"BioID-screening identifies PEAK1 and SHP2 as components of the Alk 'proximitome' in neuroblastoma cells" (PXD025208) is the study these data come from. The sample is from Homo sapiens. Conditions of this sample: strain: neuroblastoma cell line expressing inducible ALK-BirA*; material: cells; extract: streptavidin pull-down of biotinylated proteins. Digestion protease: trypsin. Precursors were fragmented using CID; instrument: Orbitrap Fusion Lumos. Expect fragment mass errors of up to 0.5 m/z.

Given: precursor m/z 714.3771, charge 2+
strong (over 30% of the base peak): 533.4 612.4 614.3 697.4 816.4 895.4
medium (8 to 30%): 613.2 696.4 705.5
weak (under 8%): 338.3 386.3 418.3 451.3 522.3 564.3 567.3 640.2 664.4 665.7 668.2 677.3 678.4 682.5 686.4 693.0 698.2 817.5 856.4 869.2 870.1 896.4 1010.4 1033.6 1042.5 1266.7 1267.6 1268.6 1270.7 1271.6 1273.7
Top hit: (tmtpro)-LDPADPENPR [highly likely]
Modified residues: a TMTpro tag on the N-terminus | Chemical formula: C55[13C]7H99N15[15N]2O21 | Theoretical neutral mass: 1426.7377 Da | Precursor error: +1.4 ppm | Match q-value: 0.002 | Protein match: Proton-coupled zinc antiporter SLC30A1 (SLC30A1, Q9Y6M5) | Location: 204-213 | Organism: Homo sapiens | Residues the ladder does not order: P3-D5, P6-E7, N8-R10
Peak annotations: 612.4 -> y5, 816.4 -> b5, 533.4 -> b2, 895.4 -> y8, 705.5 -> p-H2O^2, 613.2 -> y5+i, 817.5 -> b5+i, 896.4 -> y8+i, 418.3 -> b1, 386.3 -> y3, 1010.4 -> y9, 1042.5 -> b7